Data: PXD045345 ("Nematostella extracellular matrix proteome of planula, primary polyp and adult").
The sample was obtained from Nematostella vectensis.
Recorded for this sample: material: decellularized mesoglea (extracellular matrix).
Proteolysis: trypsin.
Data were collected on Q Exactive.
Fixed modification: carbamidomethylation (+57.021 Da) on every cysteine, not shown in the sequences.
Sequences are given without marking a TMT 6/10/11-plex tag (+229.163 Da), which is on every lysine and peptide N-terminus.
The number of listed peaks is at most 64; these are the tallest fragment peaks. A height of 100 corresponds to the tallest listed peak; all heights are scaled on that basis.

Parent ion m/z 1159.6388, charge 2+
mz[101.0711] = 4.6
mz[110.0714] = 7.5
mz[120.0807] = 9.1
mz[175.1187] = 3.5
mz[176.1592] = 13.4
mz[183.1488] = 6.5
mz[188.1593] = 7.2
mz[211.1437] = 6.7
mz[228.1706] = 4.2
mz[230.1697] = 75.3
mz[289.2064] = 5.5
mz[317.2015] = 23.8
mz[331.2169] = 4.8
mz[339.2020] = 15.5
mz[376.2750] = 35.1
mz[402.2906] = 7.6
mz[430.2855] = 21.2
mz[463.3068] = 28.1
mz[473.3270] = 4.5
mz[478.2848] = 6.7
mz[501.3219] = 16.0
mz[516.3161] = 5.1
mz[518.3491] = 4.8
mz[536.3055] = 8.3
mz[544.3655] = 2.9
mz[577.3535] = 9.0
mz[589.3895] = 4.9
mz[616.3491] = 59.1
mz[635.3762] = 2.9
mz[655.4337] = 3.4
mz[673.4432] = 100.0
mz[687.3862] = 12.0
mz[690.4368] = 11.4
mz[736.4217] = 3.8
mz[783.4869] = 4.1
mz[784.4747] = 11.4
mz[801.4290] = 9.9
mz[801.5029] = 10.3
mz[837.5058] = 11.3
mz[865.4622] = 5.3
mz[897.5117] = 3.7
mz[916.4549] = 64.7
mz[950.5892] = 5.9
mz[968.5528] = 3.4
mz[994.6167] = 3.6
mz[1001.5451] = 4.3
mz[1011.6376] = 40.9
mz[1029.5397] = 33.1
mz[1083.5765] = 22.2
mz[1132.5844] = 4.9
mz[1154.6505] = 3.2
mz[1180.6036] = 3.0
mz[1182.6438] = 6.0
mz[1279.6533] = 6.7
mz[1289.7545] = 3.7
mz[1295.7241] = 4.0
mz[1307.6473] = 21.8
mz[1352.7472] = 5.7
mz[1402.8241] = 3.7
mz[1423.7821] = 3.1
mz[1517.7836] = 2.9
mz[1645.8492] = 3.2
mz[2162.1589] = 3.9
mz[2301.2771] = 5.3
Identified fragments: 101.0711 [imm. Q]; 120.0807 [imm. F]; 183.1488 [internal PL-CO]; 211.1437 [internal PL]; 230.1697 [tag ion]; 289.2064 [a1]; 317.2015 [b1]; 339.2020 [internal PLQ]; 376.2750 [y1]; 402.2906 [a2]; 430.2855 [b2]; 463.3068 [y2]; 473.3270 [a3]; 501.3219 [b3]; 616.3491 [b4]; 655.4337 [y4-H2O]; 673.4432 [y4]; 687.3862 [b5]; 783.4869 [y5-H2O]; 784.4747 [y5-NH3]; 801.4290 [b6]; 801.5029 [y5]; 916.4549 [b7]; 994.6167 [y7-NH3]; 1001.5451 [y16²⁺]; 1011.6376 [y7]; 1029.5397 [b8]; 1279.6533 [a10]; 1289.7545 [y9]; 1307.6473 [b10]; 1402.8241 [y10]; 1517.7836 [b12]; 1645.8492 [b13]
Peptide candidates:
* SLADANDLMFPLQPLSK (90%)
Molecular formula: C99[13C]8H174N22[15N]2O30S
Precursor mass error: -5.5 ppm
Intensity explained: 77%
Bond coverage: 13 of 16
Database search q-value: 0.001
Protein's organism: Nematostella vectensis
Neutral mass: 2317.263 Da
Order taken from the database: M9-F10, P11-L12, P14-L15